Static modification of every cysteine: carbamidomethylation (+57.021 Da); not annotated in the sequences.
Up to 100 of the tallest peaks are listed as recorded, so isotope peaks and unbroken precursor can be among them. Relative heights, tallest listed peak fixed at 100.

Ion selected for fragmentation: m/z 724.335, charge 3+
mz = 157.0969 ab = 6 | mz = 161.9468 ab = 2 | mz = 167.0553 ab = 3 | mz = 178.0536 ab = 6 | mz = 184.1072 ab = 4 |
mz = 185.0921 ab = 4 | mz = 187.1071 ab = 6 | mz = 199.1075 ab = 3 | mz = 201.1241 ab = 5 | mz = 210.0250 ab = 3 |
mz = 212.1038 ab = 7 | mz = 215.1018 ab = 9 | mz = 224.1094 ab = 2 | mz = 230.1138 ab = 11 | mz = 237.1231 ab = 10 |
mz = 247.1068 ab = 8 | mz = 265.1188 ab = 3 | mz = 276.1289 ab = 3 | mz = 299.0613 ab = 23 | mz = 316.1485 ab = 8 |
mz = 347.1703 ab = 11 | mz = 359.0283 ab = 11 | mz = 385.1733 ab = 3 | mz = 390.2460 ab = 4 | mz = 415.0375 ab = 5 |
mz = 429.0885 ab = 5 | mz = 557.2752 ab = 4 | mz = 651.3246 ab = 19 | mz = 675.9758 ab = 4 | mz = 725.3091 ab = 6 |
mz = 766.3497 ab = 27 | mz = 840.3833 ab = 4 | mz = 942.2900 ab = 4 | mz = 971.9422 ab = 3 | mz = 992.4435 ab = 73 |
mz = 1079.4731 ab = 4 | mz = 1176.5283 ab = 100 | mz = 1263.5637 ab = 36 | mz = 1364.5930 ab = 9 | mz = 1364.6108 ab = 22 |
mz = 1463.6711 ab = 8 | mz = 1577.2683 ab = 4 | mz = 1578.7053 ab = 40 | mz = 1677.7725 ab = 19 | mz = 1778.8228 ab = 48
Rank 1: AGTYTVDVTSPSPEN(deam)CTSRK - firm
Mods: deamidation on N15; Elemental formula: C89H143N25O36S; Intensity explained: 80%; Backbone bonds with an ion: 13 of 19; Species: Flavobacterium johnsoniae; Residues the ladder does not order: A1-T3, P13-E14, C16-T17, S18-K20
Assigned peaks: 1176.5283 = y10, 992.4435 = y8, 1778.8228 = y16, 1578.7053 = y14, 1263.5637 = y11, 766.3497 = y6, 1364.6108 = y12, 651.3246 = y5, 1677.7725 = y15, 230.1138 = b3, 237.1231 = int TY-CO, 215.1018 = int VD, 1463.6711 = y13, 247.1068 = int TY-H2O, 316.1485 = int TVD, 212.1038 = b3-H2O, 187.1071 = int VD-CO, 157.0969 = int SP-CO, 201.1241 = int TV, 185.0921 = int SP, 390.2460 = y3, 1079.4731 = y9, 265.1188 = int TY

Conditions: Material from Flavobacterium johnsoniae was analysed. Recorded for this sample: strain: CJ1827 (streptomycin-resistant derivative of ATCC 17061); material: cell lysate; medium: Casitone Yeast Extract (CYE); extract: anti-GFP co-immunoprecipitation after DSSO cross-linking. Proteolysis: trypsin. Instrument of acquisition: Q Exactive Plus. Multiply charged fragments may be listed at their singly charged m/z, since the data were charge-deconvoluted.